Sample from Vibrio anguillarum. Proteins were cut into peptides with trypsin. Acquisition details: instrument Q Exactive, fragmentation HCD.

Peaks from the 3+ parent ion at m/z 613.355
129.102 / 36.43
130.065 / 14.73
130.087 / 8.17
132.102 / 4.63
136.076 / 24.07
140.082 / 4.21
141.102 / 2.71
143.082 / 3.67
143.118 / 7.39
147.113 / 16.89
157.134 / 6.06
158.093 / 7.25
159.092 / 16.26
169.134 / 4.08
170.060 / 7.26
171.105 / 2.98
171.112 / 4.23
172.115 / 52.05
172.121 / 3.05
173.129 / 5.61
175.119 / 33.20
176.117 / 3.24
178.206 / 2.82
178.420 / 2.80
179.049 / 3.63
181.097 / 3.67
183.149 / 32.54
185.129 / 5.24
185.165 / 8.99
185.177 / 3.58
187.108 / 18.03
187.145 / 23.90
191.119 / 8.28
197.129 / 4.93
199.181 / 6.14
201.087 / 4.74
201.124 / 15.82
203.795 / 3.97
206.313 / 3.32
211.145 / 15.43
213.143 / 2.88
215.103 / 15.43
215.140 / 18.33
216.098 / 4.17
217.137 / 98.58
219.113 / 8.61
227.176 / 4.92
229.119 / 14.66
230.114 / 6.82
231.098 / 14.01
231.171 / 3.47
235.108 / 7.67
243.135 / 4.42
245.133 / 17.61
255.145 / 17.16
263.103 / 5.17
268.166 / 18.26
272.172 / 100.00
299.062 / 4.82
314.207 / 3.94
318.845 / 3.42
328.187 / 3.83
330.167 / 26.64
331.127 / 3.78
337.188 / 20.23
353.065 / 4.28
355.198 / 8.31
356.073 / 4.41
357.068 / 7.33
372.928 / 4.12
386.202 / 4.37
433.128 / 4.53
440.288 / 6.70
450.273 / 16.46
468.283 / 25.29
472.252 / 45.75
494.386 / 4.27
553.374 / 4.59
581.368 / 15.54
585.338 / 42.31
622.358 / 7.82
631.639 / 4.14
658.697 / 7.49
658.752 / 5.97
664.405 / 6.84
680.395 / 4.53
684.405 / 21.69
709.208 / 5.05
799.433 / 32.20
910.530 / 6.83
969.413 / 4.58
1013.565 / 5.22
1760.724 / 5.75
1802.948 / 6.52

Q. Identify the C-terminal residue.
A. Arginine, written R.

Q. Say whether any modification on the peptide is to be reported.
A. No modification to report.

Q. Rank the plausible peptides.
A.
* MIPLGSLITIDVIAEPR: very high, 99%

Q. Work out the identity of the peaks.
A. 158.093 -> y1-NH3 | 175.119 -> y1 | 217.137 -> a2 | 245.133 -> b2 | 255.145 -> y2-NH3 | 268.166 -> internal-PLG | 272.172 -> y2 | 314.207 -> internal-SLI | 328.187 -> internal-IDV | 330.167 -> internal-TID | 355.198 -> internal-PLGS | 468.283 -> internal-PLGSL | 472.252 -> y4 | 581.368 -> internal-PLGSLI | 585.338 -> y5 | 684.405 -> y6 | 799.433 -> y7 | 1013.565 -> y9

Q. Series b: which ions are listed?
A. b2.

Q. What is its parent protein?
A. Multidrug efflux RND transporter permease subunit (DYL72_07095, A0A7U6J4Y1), residues 772 to 788; number of other genes with the same peptide: 1.

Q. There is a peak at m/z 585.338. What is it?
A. m/z 585.338 is assigned as y5, that is, the last 5 residues (IAEPR), charge 1+.